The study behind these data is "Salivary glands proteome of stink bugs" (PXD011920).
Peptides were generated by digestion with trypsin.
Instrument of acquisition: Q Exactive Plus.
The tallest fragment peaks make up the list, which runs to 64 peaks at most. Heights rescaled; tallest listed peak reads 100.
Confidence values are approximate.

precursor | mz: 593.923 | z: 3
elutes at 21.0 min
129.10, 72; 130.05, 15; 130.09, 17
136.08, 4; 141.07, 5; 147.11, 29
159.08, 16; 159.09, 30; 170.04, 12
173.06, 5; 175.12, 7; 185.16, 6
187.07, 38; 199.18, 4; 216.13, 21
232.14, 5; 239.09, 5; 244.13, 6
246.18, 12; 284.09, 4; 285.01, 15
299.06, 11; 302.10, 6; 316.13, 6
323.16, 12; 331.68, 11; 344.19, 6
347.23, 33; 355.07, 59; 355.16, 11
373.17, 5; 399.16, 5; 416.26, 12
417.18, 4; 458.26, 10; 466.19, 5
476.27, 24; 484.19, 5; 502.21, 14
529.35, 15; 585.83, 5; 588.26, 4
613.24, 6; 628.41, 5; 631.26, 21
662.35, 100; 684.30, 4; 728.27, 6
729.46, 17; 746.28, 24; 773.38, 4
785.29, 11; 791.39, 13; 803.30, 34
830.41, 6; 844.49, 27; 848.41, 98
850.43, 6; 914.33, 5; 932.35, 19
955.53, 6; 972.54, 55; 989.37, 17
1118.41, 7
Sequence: KDEEEDGEGEWETVK, 99%
Mods: none
Ion assignments:
ion	m/z
y1-H2O	129.10
y1-NH3	130.09
y1	147.11
int. GE-CO	159.08
W immonium	159.09
int. DG	173.06
int. GE	187.07
a2	216.13
b2	244.13
y2	246.18
int. EDG-H2O	284.09
int. EDG	302.10
b5 2+	316.13
y5-NH3 2+	323.16
y5 2+	331.68
y3	347.23
b3-H2O	355.16
b3	373.17
int. WET-H2O	399.16
int. WET	417.18
y4-H2O	458.26
y4	476.27
b4	502.21
b5-H2O	613.24
b5	631.26
y5	662.35
b6-H2O	728.27
b6	746.28
y6-H2O	773.38
b7-H2O	785.29
y6	791.39
b7	803.30
y7-H2O	830.41
y7	848.41
b8-H2O	914.33
b8	932.35
b9	989.37
b10	1118.41